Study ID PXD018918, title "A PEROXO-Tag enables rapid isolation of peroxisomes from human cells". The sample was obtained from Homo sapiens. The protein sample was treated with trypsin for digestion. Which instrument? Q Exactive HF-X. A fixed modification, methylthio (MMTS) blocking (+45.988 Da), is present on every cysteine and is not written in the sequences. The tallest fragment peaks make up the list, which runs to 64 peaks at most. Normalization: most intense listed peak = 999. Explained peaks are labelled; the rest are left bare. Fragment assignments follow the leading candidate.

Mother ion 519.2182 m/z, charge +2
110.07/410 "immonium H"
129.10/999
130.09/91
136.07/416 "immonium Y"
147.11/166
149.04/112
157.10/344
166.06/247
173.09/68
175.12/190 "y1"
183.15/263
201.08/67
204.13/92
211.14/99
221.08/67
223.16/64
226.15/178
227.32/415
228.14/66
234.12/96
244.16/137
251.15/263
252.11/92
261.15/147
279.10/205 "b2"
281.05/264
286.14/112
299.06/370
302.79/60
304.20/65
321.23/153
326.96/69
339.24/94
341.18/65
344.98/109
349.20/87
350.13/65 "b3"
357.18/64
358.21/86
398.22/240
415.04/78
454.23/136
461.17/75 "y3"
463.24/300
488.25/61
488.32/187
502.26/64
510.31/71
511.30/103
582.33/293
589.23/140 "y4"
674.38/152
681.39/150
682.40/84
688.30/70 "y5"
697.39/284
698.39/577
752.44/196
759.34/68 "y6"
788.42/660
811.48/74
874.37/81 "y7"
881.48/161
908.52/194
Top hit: YDAVQHCR
Certainty: near certain
Calculated monoisotopic mass: 1036.4219 Da
Mass error: -0.0 ppm
Intensity explained: 15%
Bond coverage: 6 of 7
From protein: Choline-phosphate cytidylyltransferase A (PCYT1A, P49585)
Species: Homo sapiens
Measured neutral mass: 1036.422 Da